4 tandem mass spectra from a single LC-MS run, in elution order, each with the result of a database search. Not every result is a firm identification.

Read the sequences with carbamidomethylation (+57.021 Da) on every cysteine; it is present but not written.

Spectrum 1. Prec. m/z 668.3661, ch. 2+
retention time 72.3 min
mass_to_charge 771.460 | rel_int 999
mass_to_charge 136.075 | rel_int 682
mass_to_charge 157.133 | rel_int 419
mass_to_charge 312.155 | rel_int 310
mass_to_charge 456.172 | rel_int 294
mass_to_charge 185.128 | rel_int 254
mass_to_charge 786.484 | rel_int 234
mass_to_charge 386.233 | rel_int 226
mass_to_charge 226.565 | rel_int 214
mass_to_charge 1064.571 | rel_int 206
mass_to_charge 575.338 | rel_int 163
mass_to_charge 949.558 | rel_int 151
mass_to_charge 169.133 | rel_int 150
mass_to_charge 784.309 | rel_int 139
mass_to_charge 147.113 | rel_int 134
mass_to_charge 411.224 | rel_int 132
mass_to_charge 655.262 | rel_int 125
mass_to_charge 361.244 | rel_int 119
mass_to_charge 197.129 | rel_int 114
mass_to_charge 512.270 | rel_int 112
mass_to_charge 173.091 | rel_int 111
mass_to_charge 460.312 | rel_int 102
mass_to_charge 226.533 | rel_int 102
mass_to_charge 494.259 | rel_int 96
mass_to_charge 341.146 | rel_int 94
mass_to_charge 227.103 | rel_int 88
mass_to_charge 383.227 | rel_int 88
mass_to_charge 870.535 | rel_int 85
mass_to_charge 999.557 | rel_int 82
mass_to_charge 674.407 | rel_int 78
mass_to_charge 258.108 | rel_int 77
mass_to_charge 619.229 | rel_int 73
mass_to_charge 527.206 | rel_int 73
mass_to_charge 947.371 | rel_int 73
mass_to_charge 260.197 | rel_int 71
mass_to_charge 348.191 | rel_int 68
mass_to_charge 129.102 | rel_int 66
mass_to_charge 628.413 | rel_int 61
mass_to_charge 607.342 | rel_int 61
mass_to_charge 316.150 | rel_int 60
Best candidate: ATVDYGTALGVLR - highly likely, 85% or other - less likely, 15%
Share of listed intensity explained: 20%
Cleavage: one end was not made by the enzyme
Annotation:
mass_to_charge 771.460 | rel_int 999 | label ?
mass_to_charge 136.075 | rel_int 682 | label imm. Y
mass_to_charge 157.133 | rel_int 419 | label ?
mass_to_charge 312.155 | rel_int 310 | label ?
mass_to_charge 456.172 | rel_int 294 | label ?
mass_to_charge 185.128 | rel_int 254 | label ?
mass_to_charge 786.484 | rel_int 234 | label y(8)
mass_to_charge 386.233 | rel_int 226 | label ?
mass_to_charge 226.565 | rel_int 214 | label ?
mass_to_charge 1064.571 | rel_int 206 | label y(10)
mass_to_charge 575.338 | rel_int 163 | label ?
mass_to_charge 949.558 | rel_int 151 | label ?
mass_to_charge 169.133 | rel_int 150 | label ?
mass_to_charge 784.309 | rel_int 139 | label ?
mass_to_charge 147.113 | rel_int 134 | label ?
mass_to_charge 411.224 | rel_int 132 | label ?
mass_to_charge 655.262 | rel_int 125 | label ?
mass_to_charge 361.244 | rel_int 119 | label ?
mass_to_charge 197.129 | rel_int 114 | label ?
mass_to_charge 512.270 | rel_int 112 | label ?
mass_to_charge 173.091 | rel_int 111 | label b(2)
mass_to_charge 460.312 | rel_int 102 | label ?
mass_to_charge 226.533 | rel_int 102 | label ?
mass_to_charge 494.259 | rel_int 96 | label ?
mass_to_charge 341.146 | rel_int 94 | label ?
mass_to_charge 227.103 | rel_int 88 | label ?
mass_to_charge 383.227 | rel_int 88 | label ?
mass_to_charge 870.535 | rel_int 85 | label ?
mass_to_charge 999.557 | rel_int 82 | label ?
mass_to_charge 674.407 | rel_int 78 | label ?
mass_to_charge 258.108 | rel_int 77 | label ?
mass_to_charge 619.229 | rel_int 73 | label ?
mass_to_charge 527.206 | rel_int 73 | label ?
mass_to_charge 947.371 | rel_int 73 | label ?
mass_to_charge 260.197 | rel_int 71 | label ?
mass_to_charge 348.191 | rel_int 68 | label ?
mass_to_charge 129.102 | rel_int 66 | label ?
mass_to_charge 628.413 | rel_int 61 | label y(6)
mass_to_charge 607.342 | rel_int 61 | label ?
mass_to_charge 316.150 | rel_int 60 | label int. TVD

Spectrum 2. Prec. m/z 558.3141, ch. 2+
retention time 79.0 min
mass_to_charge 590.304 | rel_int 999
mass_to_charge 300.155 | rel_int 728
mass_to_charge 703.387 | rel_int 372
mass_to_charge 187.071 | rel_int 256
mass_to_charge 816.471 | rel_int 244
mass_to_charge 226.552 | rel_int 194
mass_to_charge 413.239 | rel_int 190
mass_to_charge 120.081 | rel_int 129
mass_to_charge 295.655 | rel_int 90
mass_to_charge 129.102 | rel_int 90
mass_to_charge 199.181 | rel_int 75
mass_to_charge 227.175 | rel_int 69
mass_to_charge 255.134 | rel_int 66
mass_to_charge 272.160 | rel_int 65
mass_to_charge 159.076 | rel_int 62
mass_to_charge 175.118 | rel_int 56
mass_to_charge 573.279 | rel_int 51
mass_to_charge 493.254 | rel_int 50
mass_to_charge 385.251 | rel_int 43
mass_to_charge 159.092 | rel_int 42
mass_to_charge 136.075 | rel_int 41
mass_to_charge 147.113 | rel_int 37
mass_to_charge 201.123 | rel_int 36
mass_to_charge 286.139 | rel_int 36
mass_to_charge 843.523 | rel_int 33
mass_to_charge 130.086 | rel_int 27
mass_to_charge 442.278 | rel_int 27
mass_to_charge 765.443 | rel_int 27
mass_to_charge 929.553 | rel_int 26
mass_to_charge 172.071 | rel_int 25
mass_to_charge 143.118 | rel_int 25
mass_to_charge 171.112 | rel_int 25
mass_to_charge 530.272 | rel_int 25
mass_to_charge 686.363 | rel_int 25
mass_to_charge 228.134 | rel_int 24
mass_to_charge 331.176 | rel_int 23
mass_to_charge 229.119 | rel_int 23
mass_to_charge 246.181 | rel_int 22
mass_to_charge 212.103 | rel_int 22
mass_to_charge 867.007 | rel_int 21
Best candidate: DALIIPGGFGR - almost certain, 99%
Share of listed intensity explained: 79%
Cleavage: one end was not made by the enzyme
Annotation:
mass_to_charge 590.304 | rel_int 999 | label y(6)
mass_to_charge 300.155 | rel_int 728 | label b(3)
mass_to_charge 703.387 | rel_int 372 | label y(7)
mass_to_charge 187.071 | rel_int 256 | label b(2)
mass_to_charge 816.471 | rel_int 244 | label y(8)
mass_to_charge 226.552 | rel_int 194 | label ?
mass_to_charge 413.239 | rel_int 190 | label b(4)
mass_to_charge 120.081 | rel_int 129 | label imm. F
mass_to_charge 295.655 | rel_int 90 | label y(6)^2+
mass_to_charge 129.102 | rel_int 90 | label ?
mass_to_charge 199.181 | rel_int 75 | label int. LI-28
mass_to_charge 227.175 | rel_int 69 | label int. LI
mass_to_charge 255.134 | rel_int 66 | label ?
mass_to_charge 272.160 | rel_int 65 | label a(3)
mass_to_charge 159.076 | rel_int 62 | label a(2)
mass_to_charge 175.118 | rel_int 56 | label y(1)
mass_to_charge 573.279 | rel_int 51 | label y(6)-17
mass_to_charge 493.254 | rel_int 50 | label y(5)
mass_to_charge 385.251 | rel_int 43 | label ?
mass_to_charge 159.092 | rel_int 42 | label ?
mass_to_charge 136.075 | rel_int 41 | label ?
mass_to_charge 147.113 | rel_int 37 | label ?
mass_to_charge 201.123 | rel_int 36 | label ?
mass_to_charge 286.139 | rel_int 36 | label ?
mass_to_charge 843.523 | rel_int 33 | label ?
mass_to_charge 130.086 | rel_int 27 | label ?
mass_to_charge 442.278 | rel_int 27 | label ?
mass_to_charge 765.443 | rel_int 27 | label ?
mass_to_charge 929.553 | rel_int 26 | label y(9)
mass_to_charge 172.071 | rel_int 25 | label ?
mass_to_charge 143.118 | rel_int 25 | label ?
mass_to_charge 171.112 | rel_int 25 | label ?
mass_to_charge 530.272 | rel_int 25 | label ?
mass_to_charge 686.363 | rel_int 25 | label y(7)-17
mass_to_charge 228.134 | rel_int 24 | label ?
mass_to_charge 331.176 | rel_int 23 | label ?
mass_to_charge 229.119 | rel_int 23 | label ?
mass_to_charge 246.181 | rel_int 22 | label ?
mass_to_charge 212.103 | rel_int 22 | label int. PGG
mass_to_charge 867.007 | rel_int 21 | label ?

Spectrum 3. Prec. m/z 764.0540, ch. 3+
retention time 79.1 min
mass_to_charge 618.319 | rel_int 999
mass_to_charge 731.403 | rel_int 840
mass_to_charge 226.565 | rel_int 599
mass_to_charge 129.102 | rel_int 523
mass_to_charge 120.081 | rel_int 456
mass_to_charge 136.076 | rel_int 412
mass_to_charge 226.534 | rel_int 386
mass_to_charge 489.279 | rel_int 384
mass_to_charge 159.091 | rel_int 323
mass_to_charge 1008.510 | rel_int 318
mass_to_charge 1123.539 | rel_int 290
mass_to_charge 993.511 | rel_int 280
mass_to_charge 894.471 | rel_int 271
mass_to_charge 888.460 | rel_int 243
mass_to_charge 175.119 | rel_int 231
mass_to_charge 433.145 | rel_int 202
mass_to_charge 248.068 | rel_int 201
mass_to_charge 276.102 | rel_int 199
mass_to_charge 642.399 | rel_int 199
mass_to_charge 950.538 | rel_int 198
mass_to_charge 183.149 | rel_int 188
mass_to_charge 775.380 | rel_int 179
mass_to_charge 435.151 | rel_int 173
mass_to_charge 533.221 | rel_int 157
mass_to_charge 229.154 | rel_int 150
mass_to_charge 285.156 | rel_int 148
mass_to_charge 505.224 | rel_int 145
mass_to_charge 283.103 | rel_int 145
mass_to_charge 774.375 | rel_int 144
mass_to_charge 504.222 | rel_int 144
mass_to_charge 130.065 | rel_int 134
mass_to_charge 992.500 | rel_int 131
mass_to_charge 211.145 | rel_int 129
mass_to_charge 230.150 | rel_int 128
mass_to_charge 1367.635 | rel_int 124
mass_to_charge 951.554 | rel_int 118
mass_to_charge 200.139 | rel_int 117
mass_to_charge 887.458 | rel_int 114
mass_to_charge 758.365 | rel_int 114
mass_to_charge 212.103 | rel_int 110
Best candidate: TKELGIGPGAGWDNYIESINR - highly likely, 90%
Share of listed intensity explained: 43%
Cleavage: one end was not made by the enzyme
Annotation:
mass_to_charge 618.319 | rel_int 999 | label y(5)
mass_to_charge 731.403 | rel_int 840 | label y(6)
mass_to_charge 226.565 | rel_int 599 | label ?
mass_to_charge 129.102 | rel_int 523 | label ?
mass_to_charge 120.081 | rel_int 456 | label ?
mass_to_charge 136.076 | rel_int 412 | label imm. Y
mass_to_charge 226.534 | rel_int 386 | label ?
mass_to_charge 489.279 | rel_int 384 | label y(4)
mass_to_charge 159.091 | rel_int 323 | label imm. W
mass_to_charge 1008.510 | rel_int 318 | label y(8)
mass_to_charge 1123.539 | rel_int 290 | label y(9)
mass_to_charge 993.511 | rel_int 280 | label ?
mass_to_charge 894.471 | rel_int 271 | label y(7)
mass_to_charge 888.460 | rel_int 243 | label ?
mass_to_charge 175.119 | rel_int 231 | label y(1)
mass_to_charge 433.145 | rel_int 202 | label ?
mass_to_charge 248.068 | rel_int 201 | label ?
mass_to_charge 276.102 | rel_int 199 | label ?
mass_to_charge 642.399 | rel_int 199 | label ?
mass_to_charge 950.538 | rel_int 198 | label ?
mass_to_charge 183.149 | rel_int 188 | label ?
mass_to_charge 775.380 | rel_int 179 | label ?
mass_to_charge 435.151 | rel_int 173 | label ?
mass_to_charge 533.221 | rel_int 157 | label ?
mass_to_charge 229.154 | rel_int 150 | label ?
mass_to_charge 285.156 | rel_int 148 | label ?
mass_to_charge 505.224 | rel_int 145 | label ?
mass_to_charge 283.103 | rel_int 145 | label ?
mass_to_charge 774.375 | rel_int 144 | label ?
mass_to_charge 504.222 | rel_int 144 | label ?
mass_to_charge 130.065 | rel_int 134 | label ?
mass_to_charge 992.500 | rel_int 131 | label b(19)-18^2+
mass_to_charge 211.145 | rel_int 129 | label ?
mass_to_charge 230.150 | rel_int 128 | label b(2)
mass_to_charge 1367.635 | rel_int 124 | label ?
mass_to_charge 951.554 | rel_int 118 | label ?
mass_to_charge 200.139 | rel_int 117 | label ?
mass_to_charge 887.458 | rel_int 114 | label ?
mass_to_charge 758.365 | rel_int 114 | label ?
mass_to_charge 212.103 | rel_int 110 | label int. GPG

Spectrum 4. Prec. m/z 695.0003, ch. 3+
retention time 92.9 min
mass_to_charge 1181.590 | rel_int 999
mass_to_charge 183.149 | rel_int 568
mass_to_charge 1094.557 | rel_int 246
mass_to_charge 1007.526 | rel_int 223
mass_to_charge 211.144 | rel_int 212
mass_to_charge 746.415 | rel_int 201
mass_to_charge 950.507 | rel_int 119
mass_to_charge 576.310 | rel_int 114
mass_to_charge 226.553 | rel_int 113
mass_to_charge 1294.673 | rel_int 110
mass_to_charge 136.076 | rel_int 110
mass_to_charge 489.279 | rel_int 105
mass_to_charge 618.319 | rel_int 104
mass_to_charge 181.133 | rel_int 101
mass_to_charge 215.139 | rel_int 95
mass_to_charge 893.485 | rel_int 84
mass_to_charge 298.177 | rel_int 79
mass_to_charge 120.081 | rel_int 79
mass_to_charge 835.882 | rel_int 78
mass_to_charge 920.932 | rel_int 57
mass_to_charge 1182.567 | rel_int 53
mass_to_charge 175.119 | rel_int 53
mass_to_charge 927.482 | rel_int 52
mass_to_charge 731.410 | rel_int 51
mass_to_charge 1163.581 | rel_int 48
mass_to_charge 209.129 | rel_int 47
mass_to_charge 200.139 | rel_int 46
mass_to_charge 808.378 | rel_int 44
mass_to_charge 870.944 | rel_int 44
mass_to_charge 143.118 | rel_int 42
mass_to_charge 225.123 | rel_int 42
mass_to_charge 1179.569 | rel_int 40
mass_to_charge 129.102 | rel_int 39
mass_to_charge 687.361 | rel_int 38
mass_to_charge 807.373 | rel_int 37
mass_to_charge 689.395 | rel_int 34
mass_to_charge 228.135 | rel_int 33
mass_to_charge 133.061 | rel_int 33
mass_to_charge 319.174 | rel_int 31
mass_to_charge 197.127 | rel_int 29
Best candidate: ELGIGPGAGWDNYIESINR and a sodium ion in place of a proton (+21.982 Da), position not fixed by the fragments - about even, 40% or other - about even, 60%
Annotation:
mass_to_charge 1181.590 | rel_int 999 | label ?
mass_to_charge 183.149 | rel_int 568 | label ?
mass_to_charge 1094.557 | rel_int 246 | label ?
mass_to_charge 1007.526 | rel_int 223 | label ?
mass_to_charge 211.144 | rel_int 212 | label ?
mass_to_charge 746.415 | rel_int 201 | label ?
mass_to_charge 950.507 | rel_int 119 | label ?
mass_to_charge 576.310 | rel_int 114 | label ?
mass_to_charge 226.553 | rel_int 113 | label ?
mass_to_charge 1294.673 | rel_int 110 | label ?
mass_to_charge 136.076 | rel_int 110 | label imm. Y
mass_to_charge 489.279 | rel_int 105 | label y(4)
mass_to_charge 618.319 | rel_int 104 | label y(5)
mass_to_charge 181.133 | rel_int 101 | label ?
mass_to_charge 215.139 | rel_int 95 | label a(2)
mass_to_charge 893.485 | rel_int 84 | label ?
mass_to_charge 298.177 | rel_int 79 | label ?
mass_to_charge 120.081 | rel_int 79 | label ?
mass_to_charge 835.882 | rel_int 78 | label y(15)^2+
mass_to_charge 920.932 | rel_int 57 | label y(17)^2+
mass_to_charge 1182.567 | rel_int 53 | label ?
mass_to_charge 175.119 | rel_int 53 | label y(1)
mass_to_charge 927.482 | rel_int 52 | label ?
mass_to_charge 731.410 | rel_int 51 | label y(6)
mass_to_charge 1163.581 | rel_int 48 | label ?
mass_to_charge 209.129 | rel_int 47 | label ?
mass_to_charge 200.139 | rel_int 46 | label ?
mass_to_charge 808.378 | rel_int 44 | label ?
mass_to_charge 870.944 | rel_int 44 | label ?
mass_to_charge 143.118 | rel_int 42 | label ?
mass_to_charge 225.123 | rel_int 42 | label b(2)-18
mass_to_charge 1179.569 | rel_int 40 | label ?
mass_to_charge 129.102 | rel_int 39 | label ?
mass_to_charge 687.361 | rel_int 38 | label ?
mass_to_charge 807.373 | rel_int 37 | label y(14)^2+
mass_to_charge 689.395 | rel_int 34 | label ?
mass_to_charge 228.135 | rel_int 33 | label ?
mass_to_charge 133.061 | rel_int 33 | label ?
mass_to_charge 319.174 | rel_int 31 | label ?
mass_to_charge 197.127 | rel_int 29 | label ?

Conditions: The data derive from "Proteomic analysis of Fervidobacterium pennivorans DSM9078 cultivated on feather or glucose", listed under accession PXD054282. The sample material stems from Fervidobacterium pennivorans DSM 9078. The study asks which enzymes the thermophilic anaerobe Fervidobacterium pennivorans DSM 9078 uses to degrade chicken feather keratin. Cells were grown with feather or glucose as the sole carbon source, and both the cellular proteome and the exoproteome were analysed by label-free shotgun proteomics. Sample conditions: strain: DSM 9078; genome: CP003260. Peptides were produced with trypsin as the protease. The mass spectrometer used for acquisition was Orbitrap Exploris 480.